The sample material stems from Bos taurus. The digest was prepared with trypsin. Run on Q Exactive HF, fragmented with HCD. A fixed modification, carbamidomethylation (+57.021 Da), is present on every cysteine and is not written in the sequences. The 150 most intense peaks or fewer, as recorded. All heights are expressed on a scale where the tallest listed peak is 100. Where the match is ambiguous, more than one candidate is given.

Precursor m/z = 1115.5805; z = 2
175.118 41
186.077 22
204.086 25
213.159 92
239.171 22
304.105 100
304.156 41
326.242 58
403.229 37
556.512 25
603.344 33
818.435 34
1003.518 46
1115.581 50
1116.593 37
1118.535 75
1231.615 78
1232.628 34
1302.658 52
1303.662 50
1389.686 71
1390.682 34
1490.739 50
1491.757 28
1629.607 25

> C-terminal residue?
Arginine, symbol R.

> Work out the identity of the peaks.
y_1 (175.12); b_2 (213.16); y_2 (304.16); b_3 (326.24); y_3 (403.23); y_5 (603.34); y_7 (818.44); y_9 (1003.52); p++ (1115.58); y_10 (1118.54); y_11 (1231.62); y_11 13C (1232.63); y_12 (1302.66); y_12 13C (1303.66); y_13 (1389.69); y_13 13C (1390.68); y_14 (1490.74)

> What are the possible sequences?
VLILDDATSALDANSQSLVER
ID confidence: very high, 99%

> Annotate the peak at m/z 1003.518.
m/z 1003.518 is assigned as y_9, that is, the last 9 residues (ANSQSLVER), charge 1+.

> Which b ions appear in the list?
b2 and b3.

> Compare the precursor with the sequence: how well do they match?
From the calculated m/z, 1115.5817, an error of -1.1 ppm follows.